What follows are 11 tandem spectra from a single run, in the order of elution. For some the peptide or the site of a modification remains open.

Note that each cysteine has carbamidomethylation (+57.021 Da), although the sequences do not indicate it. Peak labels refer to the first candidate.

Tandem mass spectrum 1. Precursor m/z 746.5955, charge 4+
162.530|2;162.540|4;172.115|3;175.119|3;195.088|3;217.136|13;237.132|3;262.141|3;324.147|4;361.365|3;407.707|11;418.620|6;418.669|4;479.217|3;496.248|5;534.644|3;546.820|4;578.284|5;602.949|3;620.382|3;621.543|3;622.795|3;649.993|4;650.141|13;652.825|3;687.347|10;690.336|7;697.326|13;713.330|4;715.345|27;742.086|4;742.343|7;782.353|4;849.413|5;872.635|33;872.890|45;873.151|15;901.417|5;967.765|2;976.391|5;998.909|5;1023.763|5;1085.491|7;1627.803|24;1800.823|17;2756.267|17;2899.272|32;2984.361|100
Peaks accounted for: none
Call: unassigned

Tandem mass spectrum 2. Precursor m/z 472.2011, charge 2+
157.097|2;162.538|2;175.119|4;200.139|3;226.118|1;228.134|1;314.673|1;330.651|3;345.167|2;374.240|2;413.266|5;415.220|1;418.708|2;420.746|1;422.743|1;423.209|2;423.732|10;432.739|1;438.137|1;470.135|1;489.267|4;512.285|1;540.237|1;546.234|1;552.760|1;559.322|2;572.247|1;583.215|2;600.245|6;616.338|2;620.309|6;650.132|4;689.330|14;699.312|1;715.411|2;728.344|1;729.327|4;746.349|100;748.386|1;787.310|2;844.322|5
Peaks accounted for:
157.10 b2
200.14 internal NI-CO
226.12 b3-H3PO4
228.13 internal NI
345.17 y6-H3PO4(2+)
374.24 y3
423.21 precursor-H3PO4(2+)
489.27 y4
620.31 y5
689.33 y6-H3PO4
699.31 b7-H3PO4
746.35 y7-H3PO4
787.31 y6
844.32 y7
Call: VGS[+79.9663]MDNIK 98%
Formula: C35H63N10O16PS | Mass error: -0.6 ppm | Bonds covered: 5 of 7 | Protein: Microtubule-associated protein (LOC113111979, A0A6P6QLF4)

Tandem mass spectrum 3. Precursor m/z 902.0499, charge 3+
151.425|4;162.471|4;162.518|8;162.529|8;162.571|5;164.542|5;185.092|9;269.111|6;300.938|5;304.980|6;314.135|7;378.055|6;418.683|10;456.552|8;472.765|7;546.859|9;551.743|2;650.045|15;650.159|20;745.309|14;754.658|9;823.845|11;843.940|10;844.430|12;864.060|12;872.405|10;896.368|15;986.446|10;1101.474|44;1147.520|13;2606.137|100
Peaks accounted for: none
Call: unknown

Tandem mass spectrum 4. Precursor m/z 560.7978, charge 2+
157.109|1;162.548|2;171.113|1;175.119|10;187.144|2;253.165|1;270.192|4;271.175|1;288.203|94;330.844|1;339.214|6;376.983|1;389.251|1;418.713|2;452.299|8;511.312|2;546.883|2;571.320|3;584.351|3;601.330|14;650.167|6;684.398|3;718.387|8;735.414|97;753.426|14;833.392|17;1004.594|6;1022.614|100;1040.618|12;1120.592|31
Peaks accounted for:
157.11 y1-H2O
175.12 y1
253.17 b2-NH3
270.19 b2
271.18 y2-NH3
288.20 y2
339.21 b3-H3PO4
452.30 b4-H3PO4
571.32 y5
684.40 y6
735.41 b7-H3PO4
753.43 y7-H3PO4
833.39 b7
1120.59 precursor
Call: RLS[+79.9663]LPADIR 95%
Formula: C45H82N15O16P | Mass error: +0.8 ppm | Bonds covered: 5 of 8

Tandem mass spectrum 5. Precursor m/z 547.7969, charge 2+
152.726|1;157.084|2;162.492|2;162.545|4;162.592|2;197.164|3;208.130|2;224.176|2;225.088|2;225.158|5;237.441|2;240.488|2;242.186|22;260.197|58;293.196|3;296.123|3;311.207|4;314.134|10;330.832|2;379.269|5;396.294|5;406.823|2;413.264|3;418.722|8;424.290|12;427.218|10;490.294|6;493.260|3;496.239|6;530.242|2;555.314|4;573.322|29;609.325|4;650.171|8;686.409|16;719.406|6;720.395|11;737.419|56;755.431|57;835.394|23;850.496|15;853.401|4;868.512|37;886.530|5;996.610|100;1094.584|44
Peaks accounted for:
224.18 b2-H2O
225.16 b2-NH3
242.19 b2
260.20 y2
296.12 internal PTD-H2O
311.21 b3-H3PO4
314.13 internal PTD
424.29 b4-H3PO4
427.22 internal LPTD
555.31 y5-H2O
573.32 y5
686.41 y6
737.42 b7-H3PO4
755.43 y7-H3PO4
835.39 b7
850.50 b8-H3PO4
853.40 y7
868.51 y8-H3PO4
1094.58 precursor
Call: KLS[+79.9663]LPTDLK 99%
Formula: C46H84N11O17P | Mass error: +0.7 ppm | Bonds covered: 4 of 8

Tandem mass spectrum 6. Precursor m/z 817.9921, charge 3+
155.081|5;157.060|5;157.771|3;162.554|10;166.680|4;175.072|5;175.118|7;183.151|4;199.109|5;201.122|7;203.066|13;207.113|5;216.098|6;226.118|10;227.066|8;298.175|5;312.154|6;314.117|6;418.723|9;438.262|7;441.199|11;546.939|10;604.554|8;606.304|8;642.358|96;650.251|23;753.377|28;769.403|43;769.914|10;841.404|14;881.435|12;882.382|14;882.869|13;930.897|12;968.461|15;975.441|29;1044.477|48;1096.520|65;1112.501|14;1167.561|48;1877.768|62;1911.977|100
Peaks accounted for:
175.07 a2
175.12 y1
203.07 b2
642.36 y5
882.38 y15(2+)
930.90 y16-NH3(2+)
975.44 y8
1112.50 y9
1877.77 y16
Call: SDAGDENGSDNFMHSMDPQLER 90%
Formula: C97H146N30O41S2 | Mass error: -6.5 ppm | Bonds covered: 7 of 21 | Protein: dynamin GTPase (dnm1a, A0A6P6MTJ5)

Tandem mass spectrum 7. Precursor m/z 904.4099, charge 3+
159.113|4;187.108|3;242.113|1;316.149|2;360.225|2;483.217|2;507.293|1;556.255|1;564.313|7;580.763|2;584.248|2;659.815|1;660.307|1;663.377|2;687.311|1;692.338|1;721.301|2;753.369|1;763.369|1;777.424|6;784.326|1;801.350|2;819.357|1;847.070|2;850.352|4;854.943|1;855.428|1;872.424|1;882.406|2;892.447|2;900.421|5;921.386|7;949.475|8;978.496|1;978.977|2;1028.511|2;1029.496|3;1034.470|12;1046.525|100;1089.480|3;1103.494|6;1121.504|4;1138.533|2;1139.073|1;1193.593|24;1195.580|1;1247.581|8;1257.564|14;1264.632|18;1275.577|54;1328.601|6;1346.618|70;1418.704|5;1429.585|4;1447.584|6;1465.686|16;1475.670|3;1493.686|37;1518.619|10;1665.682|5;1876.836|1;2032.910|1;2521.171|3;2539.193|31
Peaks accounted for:
949.48 b9
1138.53 b22-H3PO4(2+)
1328.60 y11
1876.84 b18
Call: YSRGGSRANGLPS[+79.9663]PTHSAHCSLYR 35% or YSRGGSRANGLPSPTHSAHCS[+79.9663]LYR 5%
The site of the modification is ambiguous.

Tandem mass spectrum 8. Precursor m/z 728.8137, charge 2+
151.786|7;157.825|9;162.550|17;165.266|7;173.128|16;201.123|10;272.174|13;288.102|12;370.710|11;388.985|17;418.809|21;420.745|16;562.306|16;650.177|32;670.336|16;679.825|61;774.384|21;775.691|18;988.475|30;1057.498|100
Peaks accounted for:
272.17 y2
679.83 precursor-H3PO4(2+)
774.38 y6
988.48 y8
1057.50 y9-H3PO4
Call: [+42.0106]-MKS[+79.9663]DVEELMPR 80%

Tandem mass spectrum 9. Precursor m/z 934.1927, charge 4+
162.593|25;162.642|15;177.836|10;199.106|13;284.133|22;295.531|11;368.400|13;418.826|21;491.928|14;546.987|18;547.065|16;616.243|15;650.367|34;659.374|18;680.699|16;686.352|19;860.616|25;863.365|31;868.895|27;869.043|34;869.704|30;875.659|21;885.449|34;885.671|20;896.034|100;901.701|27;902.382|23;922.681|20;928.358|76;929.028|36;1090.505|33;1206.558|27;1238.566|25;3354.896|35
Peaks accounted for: none
Call: no confident match

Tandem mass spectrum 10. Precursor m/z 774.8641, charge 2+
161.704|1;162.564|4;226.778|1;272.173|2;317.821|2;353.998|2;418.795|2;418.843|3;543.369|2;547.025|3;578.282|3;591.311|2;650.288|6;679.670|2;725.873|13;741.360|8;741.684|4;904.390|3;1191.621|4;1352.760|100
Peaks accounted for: none
Call: not identified

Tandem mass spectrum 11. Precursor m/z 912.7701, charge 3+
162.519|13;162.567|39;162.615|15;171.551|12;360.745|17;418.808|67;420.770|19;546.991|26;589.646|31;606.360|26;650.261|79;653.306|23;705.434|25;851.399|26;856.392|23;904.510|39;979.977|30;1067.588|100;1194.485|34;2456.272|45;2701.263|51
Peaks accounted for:
606.36 y5
705.43 y6
904.51 y8
1067.59 y9
Call: EAGGNYT[+79.9663]PTLTEQQVYAQVAQLFK 25% or EAGGNY[+79.9663]TPTLTEQQVYAQVAQLFK 20% or EAGGNYTPT[+79.9663]LTEQQVYAQVAQLFK 5% or EAGGNYTPTLT[+79.9663]EQQVYAQVAQLFK 5%
The site of the modification is ambiguous.

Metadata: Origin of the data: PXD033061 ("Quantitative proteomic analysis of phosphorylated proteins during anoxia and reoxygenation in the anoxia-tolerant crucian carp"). Source species: Carassius carassius. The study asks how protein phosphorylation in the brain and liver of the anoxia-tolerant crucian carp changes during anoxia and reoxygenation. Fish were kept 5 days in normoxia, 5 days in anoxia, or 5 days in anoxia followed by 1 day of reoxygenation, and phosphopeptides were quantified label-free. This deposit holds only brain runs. Brain tissue lysed, acetone-precipitated, reduced, alkylated and trypsin-digested; phosphopeptides enriched on TiO2; nano-LC C18 50 cm, 180 min gradient; Q Exactive data-dependent top-10 HCD, label-free quantitation. Protease for the digest: trypsin. The mass spectrometer used for acquisition was Q Exactive.